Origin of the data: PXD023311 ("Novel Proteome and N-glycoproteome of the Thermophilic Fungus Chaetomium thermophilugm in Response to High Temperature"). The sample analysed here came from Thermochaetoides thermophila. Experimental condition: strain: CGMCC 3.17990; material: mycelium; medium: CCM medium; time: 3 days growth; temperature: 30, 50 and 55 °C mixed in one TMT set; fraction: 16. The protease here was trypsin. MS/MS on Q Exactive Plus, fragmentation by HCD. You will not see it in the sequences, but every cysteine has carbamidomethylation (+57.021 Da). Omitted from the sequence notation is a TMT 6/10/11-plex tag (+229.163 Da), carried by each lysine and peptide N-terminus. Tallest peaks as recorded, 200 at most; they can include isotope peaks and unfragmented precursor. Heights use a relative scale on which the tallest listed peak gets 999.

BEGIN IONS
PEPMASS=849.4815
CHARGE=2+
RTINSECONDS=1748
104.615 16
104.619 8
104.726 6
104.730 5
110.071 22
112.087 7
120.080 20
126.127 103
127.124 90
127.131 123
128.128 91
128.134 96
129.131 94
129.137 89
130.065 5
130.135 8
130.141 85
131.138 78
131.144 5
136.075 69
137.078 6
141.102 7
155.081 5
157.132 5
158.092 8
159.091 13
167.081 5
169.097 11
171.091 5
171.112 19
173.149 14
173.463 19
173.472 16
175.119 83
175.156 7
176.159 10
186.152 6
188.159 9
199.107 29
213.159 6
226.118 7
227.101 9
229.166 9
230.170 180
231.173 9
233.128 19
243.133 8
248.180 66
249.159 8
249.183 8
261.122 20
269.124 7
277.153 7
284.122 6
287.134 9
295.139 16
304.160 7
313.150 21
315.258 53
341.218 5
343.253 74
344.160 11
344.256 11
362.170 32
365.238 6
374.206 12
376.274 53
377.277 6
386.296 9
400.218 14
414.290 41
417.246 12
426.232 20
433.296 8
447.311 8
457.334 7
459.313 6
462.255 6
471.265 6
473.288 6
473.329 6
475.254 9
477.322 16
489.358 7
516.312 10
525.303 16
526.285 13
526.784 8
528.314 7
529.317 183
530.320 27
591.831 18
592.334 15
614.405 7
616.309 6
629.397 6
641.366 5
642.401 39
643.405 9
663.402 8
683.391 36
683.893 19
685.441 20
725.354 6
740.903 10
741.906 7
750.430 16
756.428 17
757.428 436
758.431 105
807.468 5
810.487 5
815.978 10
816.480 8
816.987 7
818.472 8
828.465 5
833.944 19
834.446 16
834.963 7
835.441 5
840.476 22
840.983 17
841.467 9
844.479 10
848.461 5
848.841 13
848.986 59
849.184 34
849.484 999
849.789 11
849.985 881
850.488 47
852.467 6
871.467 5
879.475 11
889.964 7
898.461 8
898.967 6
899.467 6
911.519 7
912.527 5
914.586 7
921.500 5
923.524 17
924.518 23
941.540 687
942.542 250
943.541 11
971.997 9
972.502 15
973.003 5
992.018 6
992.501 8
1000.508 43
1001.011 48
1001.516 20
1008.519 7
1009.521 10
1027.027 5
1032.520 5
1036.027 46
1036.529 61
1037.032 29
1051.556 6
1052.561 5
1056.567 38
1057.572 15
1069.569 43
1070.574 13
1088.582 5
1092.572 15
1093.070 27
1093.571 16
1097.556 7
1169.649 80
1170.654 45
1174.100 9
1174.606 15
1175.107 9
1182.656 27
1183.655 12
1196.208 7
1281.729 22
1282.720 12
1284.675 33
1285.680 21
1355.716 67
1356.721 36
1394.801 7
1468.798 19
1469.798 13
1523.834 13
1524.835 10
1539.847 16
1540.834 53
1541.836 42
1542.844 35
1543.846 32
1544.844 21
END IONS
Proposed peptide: LADIDPSQLVIER
Est. probability: 99%
Calculated mass: 1696.9562 Da; Mass error: -4.6 ppm; Share of listed intensity explained: 75%; Cleavages seen: 11 of 12; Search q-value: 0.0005; Taxon: Chaetomium thermophilum; Observed mass: 1696.948 Da; Residues whose order the peaks leave open: S7-Q8
Ions assigned: [(849.484, "prec^2"), (849.985, "prec^2 13C"), (941.540, "y8"), (757.428, "b5"), (942.542, "y8 13C"), (529.317, "b3"), (230.170, "tag ion"), (127.131, "reporter"), (758.431, "b5 13C"), (126.127, "reporter"), (128.134, "reporter"), (129.131, "reporter"), (128.128, "reporter"), (127.124, "reporter"), (129.137, "reporter"), (130.141, "reporter"), (175.119, "y1"), (1169.649, "y10"), (131.138, "reporter"), (343.253, "b1"), (1355.716, "y12"), (315.258, "a1"), (850.488, "prec^2 13C2"), (1170.654, "y10 13C"), (1069.569, "b8"), (414.290, "b2"), (642.401, "b4"), (1056.567, "y9"), (1356.721, "y12 13C"), (1284.675, "y11"), (530.320, "b3 13C"), (1182.656, "b9"), (924.518, "y8-17"), (1281.729, "b10"), (840.476, "prec-18^2"), (313.150, "int PSQ"), (1285.680, "y11 13C"), (426.232, "int PSQL"), (923.524, "y8-18"), (840.983, "prec-18^2 13C"), (295.139, "int PSQ-18"), (525.303, "int PSQLV"), (1057.572, "y9 13C"), (400.218, "y3-17"), (1070.574, "b8 13C"), (1183.655, "b9 13C"), (417.246, "y3"), (344.256, "b1 13C"), (943.541, "y8 13C2"), (844.479, "y7"), (516.312, "y4"), (643.405, "b4 13C"), (287.134, "y2-17"), (386.296, "a2"), (231.173, "tag ion 13C"), (130.135, "reporter"), (243.133, "int IE"), (158.092, "y1-17"), (1394.801, "b11"), (304.160, "y2"), (112.087, "R-17 immonium"), (614.405, "a4"), (213.159, "int LV"), (1051.556, "b8-18"), (629.397, "y5"), (131.144, "reporter"), (1052.561, "b8-18 13C"), (341.218, "int QLV")]